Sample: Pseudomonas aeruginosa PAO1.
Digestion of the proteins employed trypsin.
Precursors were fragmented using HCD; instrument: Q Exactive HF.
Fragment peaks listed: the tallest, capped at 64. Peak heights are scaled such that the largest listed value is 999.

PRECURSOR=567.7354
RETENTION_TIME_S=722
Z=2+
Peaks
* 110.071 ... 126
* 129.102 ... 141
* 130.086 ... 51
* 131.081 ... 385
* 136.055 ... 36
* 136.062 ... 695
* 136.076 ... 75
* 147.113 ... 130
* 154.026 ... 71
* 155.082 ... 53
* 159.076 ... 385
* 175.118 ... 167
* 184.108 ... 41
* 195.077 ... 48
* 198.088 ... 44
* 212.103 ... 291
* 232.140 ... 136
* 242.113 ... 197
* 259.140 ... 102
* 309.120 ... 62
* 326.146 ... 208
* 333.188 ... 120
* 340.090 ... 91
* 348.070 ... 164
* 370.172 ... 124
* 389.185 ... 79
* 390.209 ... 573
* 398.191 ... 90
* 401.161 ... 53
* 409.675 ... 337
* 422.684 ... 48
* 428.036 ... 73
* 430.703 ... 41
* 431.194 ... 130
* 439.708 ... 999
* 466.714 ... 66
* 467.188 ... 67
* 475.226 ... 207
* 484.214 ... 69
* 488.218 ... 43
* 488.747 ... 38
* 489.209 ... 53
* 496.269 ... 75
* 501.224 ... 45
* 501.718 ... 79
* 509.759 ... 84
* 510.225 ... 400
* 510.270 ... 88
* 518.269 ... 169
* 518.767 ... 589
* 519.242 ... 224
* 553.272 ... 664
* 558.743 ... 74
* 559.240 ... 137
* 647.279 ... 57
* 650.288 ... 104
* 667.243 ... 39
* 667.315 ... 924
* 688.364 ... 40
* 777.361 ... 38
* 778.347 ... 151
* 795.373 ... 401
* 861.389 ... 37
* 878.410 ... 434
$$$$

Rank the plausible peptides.
SAT(+79.97)QNYGTGR [near certain, 99%]

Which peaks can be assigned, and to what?
a2 = 131.081, Imm-Y = 136.076, b2 = 159.076, y1 = 175.118, y2 = 232.140, b3-98 = 242.113, y3 = 333.188, b3 = 340.090, b4-98 = 370.172, y7-18(2+) = 389.185, y4 = 390.209, y7(2+) = 398.191, y8-98(2+) = 439.708, y9-98(2+) = 475.226, b5-98 = 484.214, y5 = 553.272, b6-98 = 647.279, y6-17 = 650.288, y6 = 667.315, y7-18 = 777.361, y7-17 = 778.347, y7 = 795.373, y8-98 = 878.410

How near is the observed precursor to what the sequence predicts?
theoretical_mz=567.7324; error=+5.3 ppm.

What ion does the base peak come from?
The peak at m/z 439.708 is assigned to y8-98(2+), which represents the last 8 residues (TQNYGTGR), charge 2+ after loss of phosphoric acid.

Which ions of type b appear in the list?
b2 and b3.